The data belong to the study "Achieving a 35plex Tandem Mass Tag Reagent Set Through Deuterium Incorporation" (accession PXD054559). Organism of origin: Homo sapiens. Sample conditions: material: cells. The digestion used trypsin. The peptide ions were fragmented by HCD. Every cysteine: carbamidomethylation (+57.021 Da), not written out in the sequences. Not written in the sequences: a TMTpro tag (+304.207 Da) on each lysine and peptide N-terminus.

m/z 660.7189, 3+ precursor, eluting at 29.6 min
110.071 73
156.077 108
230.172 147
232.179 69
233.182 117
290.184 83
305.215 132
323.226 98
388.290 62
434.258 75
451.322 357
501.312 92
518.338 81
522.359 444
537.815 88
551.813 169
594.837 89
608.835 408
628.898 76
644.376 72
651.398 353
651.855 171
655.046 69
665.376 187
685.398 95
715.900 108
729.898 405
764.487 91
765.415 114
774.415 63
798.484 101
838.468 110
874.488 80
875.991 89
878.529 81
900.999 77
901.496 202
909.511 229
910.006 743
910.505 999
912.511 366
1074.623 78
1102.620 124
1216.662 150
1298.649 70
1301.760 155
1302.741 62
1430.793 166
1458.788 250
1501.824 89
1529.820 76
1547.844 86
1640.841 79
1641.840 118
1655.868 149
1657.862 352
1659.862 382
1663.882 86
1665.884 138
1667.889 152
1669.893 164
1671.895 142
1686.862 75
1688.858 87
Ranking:
- GRPSLTGENLEAK | 99%
Modified residues: only the fixed ones
Theoretical neutral mass: 1979.1297 Da
Share of listed intensity explained: 38%
Bond coverage: 6 of 12
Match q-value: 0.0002
Protein: Uncharacterized protein KIAA1671 (KIAA1671, Q9BY89)
Protein positions: 1438-1450
Organism: Homo sapiens
Measured neutral mass: 1979.135 Da
Identified fragments: 522.359 is y2, 608.835 is b9^2, 729.898 is b11^2, 451.322 is y1, 651.398 is y3, 1458.788 is b11, 665.376 is b10^2, 551.813 is b8^2, 1430.793 is a11, 1216.662 is b9, 305.215 is intact tag, 1102.620 is b8, 765.415 is b12^2, 798.484 is b5-NH3, 685.398 is b4-NH3, 501.312 is b2-NH3, 764.487 is y4, 1501.824 is a12, 878.529 is y5, 518.338 is b2, 1074.623 is a8, 1529.820 is b12, 655.046 is precursor-NH3^3